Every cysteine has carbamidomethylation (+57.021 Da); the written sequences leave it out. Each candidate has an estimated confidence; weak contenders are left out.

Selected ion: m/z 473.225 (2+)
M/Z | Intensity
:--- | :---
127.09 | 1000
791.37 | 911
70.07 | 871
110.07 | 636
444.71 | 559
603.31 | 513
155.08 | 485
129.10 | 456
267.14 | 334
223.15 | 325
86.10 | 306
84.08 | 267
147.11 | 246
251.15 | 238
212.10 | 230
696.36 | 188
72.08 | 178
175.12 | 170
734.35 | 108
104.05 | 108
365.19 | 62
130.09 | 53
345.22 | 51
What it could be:
1. GPGMEEGLR - firm
Mods: none; Chemical formula: C38H64N12O14S; Theoretical neutral mass: 944.4386 Da; Share of listed intensity explained: 64%; Cleavages seen: 6 of 8; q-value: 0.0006; From protein: 2-dehydro-3-deoxyphosphooctonate aldolase 2 (kdsA2, Q88LX0); Taxon: Pseudomonas putida; Stretches of unproven order: G7-L8
What each peak is: y1 = 175.12, y3 = 345.22, y5 = 603.31, y6 = 734.35, y7 = 791.37, y8^2+ = 444.71, b2 = 155.08, b3 = 212.10, a2 = 127.09, immonium P = 70.07, immonium L/I = 86.10, immonium M = 104.05

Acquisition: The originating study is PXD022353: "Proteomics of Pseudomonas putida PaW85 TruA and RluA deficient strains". The origin of the sample is Pseudomonas putida KT2440. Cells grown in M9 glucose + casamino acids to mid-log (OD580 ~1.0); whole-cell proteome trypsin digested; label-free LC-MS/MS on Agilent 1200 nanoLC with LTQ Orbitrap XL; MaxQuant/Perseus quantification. Conditions of this sample: strain: PaW85 (KT2440 isogenic); material: whole cells; genotype: rluA deletion; medium: M9 glucose + casamino acids; time: mid-log phase. Enzyme used for proteolysis: trypsin. The spectra were recorded on LTQ Orbitrap XL.